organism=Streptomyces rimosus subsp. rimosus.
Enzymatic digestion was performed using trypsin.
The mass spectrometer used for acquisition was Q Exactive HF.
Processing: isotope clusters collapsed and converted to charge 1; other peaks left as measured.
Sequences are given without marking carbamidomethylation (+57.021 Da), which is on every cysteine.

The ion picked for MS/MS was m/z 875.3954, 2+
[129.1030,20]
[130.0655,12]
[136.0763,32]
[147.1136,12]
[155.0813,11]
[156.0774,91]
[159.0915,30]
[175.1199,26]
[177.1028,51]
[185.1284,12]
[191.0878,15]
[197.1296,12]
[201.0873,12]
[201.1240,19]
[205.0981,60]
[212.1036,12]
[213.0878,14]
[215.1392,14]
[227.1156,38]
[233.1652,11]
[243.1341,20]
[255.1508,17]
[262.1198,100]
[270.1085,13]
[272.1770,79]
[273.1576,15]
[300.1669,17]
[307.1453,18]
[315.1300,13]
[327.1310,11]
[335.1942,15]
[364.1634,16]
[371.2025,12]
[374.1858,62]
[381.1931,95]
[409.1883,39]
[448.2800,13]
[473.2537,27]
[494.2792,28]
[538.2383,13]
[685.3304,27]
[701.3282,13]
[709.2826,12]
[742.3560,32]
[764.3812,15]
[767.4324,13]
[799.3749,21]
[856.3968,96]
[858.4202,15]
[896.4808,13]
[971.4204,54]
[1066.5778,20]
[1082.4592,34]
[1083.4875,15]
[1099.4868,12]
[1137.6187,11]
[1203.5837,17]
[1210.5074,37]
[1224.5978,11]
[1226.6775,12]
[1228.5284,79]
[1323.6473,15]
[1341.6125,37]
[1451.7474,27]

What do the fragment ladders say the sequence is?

The precursor at m/z 875.3954, charge 2+, has a neutral mass of 1748.776 Da.

y series, read from the C-terminus, starting from water plus a proton (19.018):
y1 156.0774: +137.0596 = H
y2 227.1156: +71.0382 = A
y3 374.1858: +147.0702 = F
y4 473.2537: +99.0679 = V
y6 685.3304: +212.0767 = possibly D + P (order not shown)
y7 742.3560: +57.0256 = G
y8 799.3749: +57.0189 = G
y9 856.3968: +57.0219 = G
y10 971.4204: +115.0236 = D
y11 1099.4868: +128.0664 = Q
y12 1228.5284: +129.0416 = E
y13 1341.6125: +113.0841 = L/I
Taking the last y ion from MH+ leaves 408.17 = an open gap

We read the b series from the N-terminus, starting from a proton (1.007):
b2 205.0981: +204.0908 = possibly F + G (order not shown)
b3 262.1198: +57.0217 = G
b4 409.1883: +147.0685 = F

Result: <204.0908>GFLEQDGGG<212.0767>VFAH, incomplete where a mass is shown. L = Leu or Ile.

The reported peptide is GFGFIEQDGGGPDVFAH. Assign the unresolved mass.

204.0908 = GF (calculated 204.090)
212.0767 = PD (calculated 212.080)
Calculated mass 1748.779 Da; observed 1748.776 Da.

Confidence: 0.99
Assigned peaks:
* 156.0774 = y1
* 227.1156 = y2
* 374.1858 = y3
* 473.2537 = y4
* 685.3304 = y6
* 742.3560 = y7
* 799.3749 = y8
* 856.3968 = y9
* 971.4204 = y10
* 1099.4868 = y11
* 1228.5284 = y12
* 1341.6125 = y13
* 205.0981 = b2
* 262.1198 = b3
* 409.1883 = b4
* 1082.4592 = y11-NH3
* 1210.5074 = y12-H2O
* 177.1028 = a2
* 381.1931 = a4
* 155.0813 = int. GP
* 212.1036 = int. GGP
* 213.0878 = int. PD
* 215.1392 = int. IE-CO
* 243.1341 = int. IE
* 270.1085 = int. GPD
* 327.1310 = int. GGPD